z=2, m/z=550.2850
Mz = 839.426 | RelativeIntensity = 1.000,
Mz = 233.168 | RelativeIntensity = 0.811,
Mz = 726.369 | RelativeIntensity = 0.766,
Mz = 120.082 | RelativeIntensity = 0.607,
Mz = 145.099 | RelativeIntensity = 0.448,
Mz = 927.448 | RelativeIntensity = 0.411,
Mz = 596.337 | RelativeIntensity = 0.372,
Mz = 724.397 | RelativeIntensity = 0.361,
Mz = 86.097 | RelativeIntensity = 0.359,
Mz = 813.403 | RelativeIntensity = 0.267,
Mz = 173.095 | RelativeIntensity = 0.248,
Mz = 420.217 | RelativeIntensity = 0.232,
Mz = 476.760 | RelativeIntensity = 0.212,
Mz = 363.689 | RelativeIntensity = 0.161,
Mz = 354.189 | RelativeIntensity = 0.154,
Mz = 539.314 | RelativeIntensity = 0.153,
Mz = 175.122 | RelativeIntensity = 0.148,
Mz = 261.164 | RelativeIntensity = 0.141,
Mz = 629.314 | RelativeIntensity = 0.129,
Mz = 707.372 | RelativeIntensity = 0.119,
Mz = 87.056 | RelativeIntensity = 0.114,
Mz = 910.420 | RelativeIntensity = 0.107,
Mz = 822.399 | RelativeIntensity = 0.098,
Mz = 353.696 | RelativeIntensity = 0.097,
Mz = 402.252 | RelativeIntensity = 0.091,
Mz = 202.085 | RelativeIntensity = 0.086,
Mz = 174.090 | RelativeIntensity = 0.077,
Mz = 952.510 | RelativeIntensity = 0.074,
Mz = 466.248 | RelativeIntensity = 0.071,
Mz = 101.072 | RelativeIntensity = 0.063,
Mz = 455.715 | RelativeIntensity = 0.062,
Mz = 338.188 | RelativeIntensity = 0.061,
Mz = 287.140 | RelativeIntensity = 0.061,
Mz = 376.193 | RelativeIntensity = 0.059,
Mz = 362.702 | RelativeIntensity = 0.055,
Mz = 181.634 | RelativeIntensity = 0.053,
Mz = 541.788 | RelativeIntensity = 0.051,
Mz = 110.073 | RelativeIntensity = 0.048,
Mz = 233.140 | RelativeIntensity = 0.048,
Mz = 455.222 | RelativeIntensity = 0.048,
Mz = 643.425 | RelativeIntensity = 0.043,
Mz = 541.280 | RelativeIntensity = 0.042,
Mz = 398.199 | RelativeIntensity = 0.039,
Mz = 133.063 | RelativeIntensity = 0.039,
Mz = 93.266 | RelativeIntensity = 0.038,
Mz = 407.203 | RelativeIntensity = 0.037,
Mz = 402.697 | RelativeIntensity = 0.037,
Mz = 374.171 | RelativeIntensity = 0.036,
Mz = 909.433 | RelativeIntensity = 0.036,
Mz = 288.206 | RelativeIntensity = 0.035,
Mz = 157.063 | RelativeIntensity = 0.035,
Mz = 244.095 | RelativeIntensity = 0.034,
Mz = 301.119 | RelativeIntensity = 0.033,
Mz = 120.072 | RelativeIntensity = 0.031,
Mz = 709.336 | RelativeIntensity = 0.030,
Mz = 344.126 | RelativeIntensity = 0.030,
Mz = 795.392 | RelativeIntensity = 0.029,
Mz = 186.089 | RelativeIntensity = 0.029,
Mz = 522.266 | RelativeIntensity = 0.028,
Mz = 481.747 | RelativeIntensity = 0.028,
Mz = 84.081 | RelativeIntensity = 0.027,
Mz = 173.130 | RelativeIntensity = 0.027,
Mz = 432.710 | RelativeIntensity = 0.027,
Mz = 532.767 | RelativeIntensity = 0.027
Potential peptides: {"FIDQGHNLR": "99%"}
Mods: none
Molecular formula: C48H74N16O14
Precursor error: -1.4 ppm
Matched intensity: 58%
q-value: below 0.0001
Precursor neutral mass: 1098.555 Da
Interpreted peaks:
* 86.097 = imm. L/I
* 87.056 = imm. N
* 101.072 = imm. Q
* 110.073 = imm. H
* 120.082 = imm. F
* 175.122 = y1
* 186.089 = QG internal
* 233.168 = a2
* 244.095 = DQ internal
* 261.164 = b2
* 288.206 = y2
* 301.119 = DQG internal
* 354.189 = y6-NH3(2+)
* 362.702 = y6(2+)
* 376.193 = b3
* 402.252 = y3
* 420.217 = y7(2+)
* 476.760 = y8(2+)
* 539.314 = y4
* 596.337 = y5
* 707.372 = y6-NH3
* 724.397 = y6
* 822.399 = y7-NH3
* 839.426 = y7
* 952.510 = y8

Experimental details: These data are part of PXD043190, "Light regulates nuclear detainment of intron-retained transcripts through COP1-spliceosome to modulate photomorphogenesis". Species sampled: Arabidopsis thaliana. Recorded for this sample: genotype: DCS2 overexpression (YFP tag); treatment: immunoprecipitation bait DCS2 (YFP tag). Protease: trypsin. Recorded with HCD fragmentation (instrument: Orbitrap Fusion).